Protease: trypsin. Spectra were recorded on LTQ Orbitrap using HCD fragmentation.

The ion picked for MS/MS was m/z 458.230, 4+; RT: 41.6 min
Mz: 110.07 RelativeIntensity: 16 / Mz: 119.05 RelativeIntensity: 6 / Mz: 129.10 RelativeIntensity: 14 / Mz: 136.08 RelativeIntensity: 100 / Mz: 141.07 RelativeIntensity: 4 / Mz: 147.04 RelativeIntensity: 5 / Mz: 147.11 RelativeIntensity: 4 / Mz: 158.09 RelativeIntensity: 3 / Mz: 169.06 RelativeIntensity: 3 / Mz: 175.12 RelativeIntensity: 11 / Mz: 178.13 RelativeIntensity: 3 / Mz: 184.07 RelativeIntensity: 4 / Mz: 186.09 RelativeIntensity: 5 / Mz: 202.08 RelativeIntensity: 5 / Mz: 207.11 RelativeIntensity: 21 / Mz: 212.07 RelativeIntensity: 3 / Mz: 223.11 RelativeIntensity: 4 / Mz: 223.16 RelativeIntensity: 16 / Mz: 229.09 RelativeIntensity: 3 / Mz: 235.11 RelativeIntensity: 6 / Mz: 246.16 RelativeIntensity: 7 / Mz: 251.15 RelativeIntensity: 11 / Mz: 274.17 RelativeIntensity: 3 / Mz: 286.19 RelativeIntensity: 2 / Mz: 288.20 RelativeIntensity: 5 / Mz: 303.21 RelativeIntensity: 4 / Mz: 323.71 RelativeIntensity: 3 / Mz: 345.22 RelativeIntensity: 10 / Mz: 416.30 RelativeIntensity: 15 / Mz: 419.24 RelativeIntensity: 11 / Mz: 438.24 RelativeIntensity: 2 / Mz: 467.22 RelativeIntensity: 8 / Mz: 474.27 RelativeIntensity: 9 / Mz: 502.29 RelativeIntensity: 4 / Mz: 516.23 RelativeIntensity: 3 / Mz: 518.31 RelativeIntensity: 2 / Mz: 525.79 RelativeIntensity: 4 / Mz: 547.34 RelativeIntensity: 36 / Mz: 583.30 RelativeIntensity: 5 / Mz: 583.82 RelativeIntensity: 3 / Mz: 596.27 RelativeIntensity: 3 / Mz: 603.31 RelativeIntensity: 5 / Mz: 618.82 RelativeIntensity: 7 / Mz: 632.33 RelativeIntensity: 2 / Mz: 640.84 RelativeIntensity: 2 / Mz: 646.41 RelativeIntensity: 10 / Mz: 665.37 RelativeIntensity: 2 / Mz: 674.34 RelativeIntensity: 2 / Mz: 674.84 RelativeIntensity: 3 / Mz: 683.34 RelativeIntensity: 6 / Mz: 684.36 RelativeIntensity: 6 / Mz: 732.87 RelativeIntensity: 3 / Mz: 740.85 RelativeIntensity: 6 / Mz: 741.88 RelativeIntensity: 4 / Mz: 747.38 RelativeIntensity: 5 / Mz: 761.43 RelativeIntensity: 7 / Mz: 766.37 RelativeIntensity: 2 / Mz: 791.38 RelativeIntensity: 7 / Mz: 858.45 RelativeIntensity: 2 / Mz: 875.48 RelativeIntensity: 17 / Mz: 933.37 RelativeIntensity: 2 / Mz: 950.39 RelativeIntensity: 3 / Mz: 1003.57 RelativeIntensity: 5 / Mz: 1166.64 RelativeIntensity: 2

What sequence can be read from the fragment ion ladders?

At charge 4+, a precursor m/z of 458.230 gives a neutral mass of 1828.891 Da.

y series, C-terminal residue first, counted from water plus a proton (19.018):
y1 147.11: +128.09 = K
y2 303.21: +156.10 = R
y3 416.30: +113.09 = L/I
y4 547.34: +131.04 = M
y5 646.41: +99.07 = V
y6 761.43: +115.02 = D
y7 875.48: +114.05 = N
y8 1003.57: +128.09 = K
y9 1166.64: +163.07 = Y
The whole peptide (MH+) lies 663.26 above the last y ion, matching an unassigned stretch

Sequence with mass gaps: <gap 663.26>YKNDVMLRK. Each L may be isoleucine.

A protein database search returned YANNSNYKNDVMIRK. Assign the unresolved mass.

The gap of 663.26 is YANNSN, calculated 663.261.
Its calculated mass is 1828.889 Da, and the precursor gives 1828.891.

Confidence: 0.99
Fragment ions: {"136.08": "imm(Y)", "547.34": "y4", "207.11": "a2", "875.48": "y7", "416.30": "y3", "129.10": "y1-H2O", "646.41": "y5", "761.43": "y6", "235.11": "b2", "684.36": "y11(2+)", "202.08": "internal-NS", "1003.57": "y8", "186.09": "internal-AN", "147.11": "y1", "303.21": "y2", "502.29": "y8(2+)", "184.07": "internal-NS-H2O", "583.82": "y9(2+)", "732.87": "y12-NH3(2+)", "323.71": "y5(2+)", "274.17": "y4(2+)", "158.09": "internal-AN-CO", "229.09": "internal-NN", "1166.64": "y9", "286.19": "y2-NH3", "632.33": "y10-NH3(2+)", "858.45": "y7-NH3", "438.24": "y7(2+)", "640.84": "y10(2+)"}
Likely co-fragmented peptide: HITDEADRKYEEVAR/4 at m/z 458.73, with y1 175.12, y2 246.16, b2 251.15, y3 345.22, b4 467.22, y4 474.27, b5 596.27, y5 603.31, y6 766.37